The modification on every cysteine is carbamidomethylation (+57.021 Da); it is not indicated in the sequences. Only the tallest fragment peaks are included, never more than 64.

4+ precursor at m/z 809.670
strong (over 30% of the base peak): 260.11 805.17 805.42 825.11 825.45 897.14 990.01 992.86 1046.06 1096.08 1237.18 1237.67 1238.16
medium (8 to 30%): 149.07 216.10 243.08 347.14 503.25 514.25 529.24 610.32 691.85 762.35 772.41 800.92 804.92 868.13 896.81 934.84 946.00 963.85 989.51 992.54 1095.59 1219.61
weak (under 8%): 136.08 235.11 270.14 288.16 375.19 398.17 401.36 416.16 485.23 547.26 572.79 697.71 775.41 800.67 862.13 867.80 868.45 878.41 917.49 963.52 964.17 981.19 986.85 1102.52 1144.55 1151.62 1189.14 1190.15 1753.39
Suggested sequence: MQSSLSQPSVVLSGTAIHNFPTVQHQELAK with an M+1 precursor [90%]
Mods: none; Molecular formula: C141H228N40O45S; Share of listed intensity explained: 59%; Bonds covered: 10 of 29; Taxon: Homo sapiens; Residues the ladder does not order: M1-Q2, S4-L5, P8-V10, T15-K30
Ions assigned: [(917.49, "y16++"), (946.00, "y17++"), (989.51, "y18++"), (1046.06, "y19++"), (697.71, "y19+++"), (1095.59, "y20++"), (1237.18, "y23++"), (825.11, "y23+++"), (867.80, "y24+++"), (896.81, "y25+++"), (963.52, "y27+++"), (992.54, "y28+++"), (260.11, "b2+"), (347.14, "b3+"), (547.26, "b5+"), (762.35, "b7+"), (1144.55, "b11+"), (243.08, "b2-NH3+"), (416.16, "b4-H2O+"), (529.24, "b5-H2O+"), (804.92, "precursor-H2O++++"), (805.17, "precursor-NH3++++"), (270.14, "int(SSL-H2O)"), (288.16, "int(SSL)"), (375.19, "int(SSLS)"), (805.42, "precursor-NH3++++ M+1"), (825.45, "y23+++ M+1"), (897.14, "y25+++ M+1"), (963.85, "y27+++ M+1"), (990.01, "y18++ M+1"), (1096.08, "y20++ M+1")]

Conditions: The biological source of the sample is Homo sapiens. Fragmentation technique: HCD.